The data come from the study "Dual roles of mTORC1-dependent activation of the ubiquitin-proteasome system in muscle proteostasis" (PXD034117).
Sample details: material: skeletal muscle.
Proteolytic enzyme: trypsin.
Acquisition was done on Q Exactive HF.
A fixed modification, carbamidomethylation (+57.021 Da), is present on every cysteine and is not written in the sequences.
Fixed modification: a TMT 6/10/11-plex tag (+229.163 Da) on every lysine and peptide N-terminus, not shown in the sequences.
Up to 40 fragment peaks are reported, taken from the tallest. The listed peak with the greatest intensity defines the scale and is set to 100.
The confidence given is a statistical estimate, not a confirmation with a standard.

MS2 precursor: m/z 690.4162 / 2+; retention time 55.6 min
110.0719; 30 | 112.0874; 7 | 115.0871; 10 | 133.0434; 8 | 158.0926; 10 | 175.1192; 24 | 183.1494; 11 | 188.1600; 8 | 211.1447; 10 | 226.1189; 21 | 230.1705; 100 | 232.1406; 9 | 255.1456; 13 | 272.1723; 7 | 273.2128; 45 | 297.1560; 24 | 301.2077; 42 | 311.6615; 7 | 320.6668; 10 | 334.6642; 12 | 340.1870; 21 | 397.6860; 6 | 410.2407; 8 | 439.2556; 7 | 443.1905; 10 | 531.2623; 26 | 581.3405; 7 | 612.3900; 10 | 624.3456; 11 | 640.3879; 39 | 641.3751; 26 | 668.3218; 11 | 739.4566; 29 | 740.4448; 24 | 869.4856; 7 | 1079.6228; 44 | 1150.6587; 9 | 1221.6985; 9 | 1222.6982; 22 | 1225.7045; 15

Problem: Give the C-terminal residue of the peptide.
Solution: The residue is arginine (R).

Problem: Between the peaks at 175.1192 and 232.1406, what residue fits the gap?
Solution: Subtraction gives 57.0214, which matches the residue mass of glycine (G) (57.0215).

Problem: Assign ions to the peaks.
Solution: 112.0874: immonium R-17 | 158.0926: y1-17 | 175.1192: y1 | 183.1494: internal PL-28 | 211.1447: internal PL | 226.1189: internal PQ | 230.1705: whole tag | 232.1406: y2 | 273.2128: a1 | 297.1560: internal PQA | 301.2077: b1 | 340.1870: internal PLE | 410.2407: internal PQAL | 439.2556: internal PLEV | 612.3900: a4 | 624.3456: y6-17 | 640.3879: b4 | 641.3751: y6 | 739.4566: b5 | 740.4448: y7 | 869.4856: y8 | 1079.6228: y10

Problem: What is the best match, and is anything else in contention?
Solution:
1. APLEVPQALGR - confident

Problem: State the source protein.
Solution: Chondroitin sulfate proteoglycan 4 (Cspg4, Q8VHY0), residues 1953 to 1963.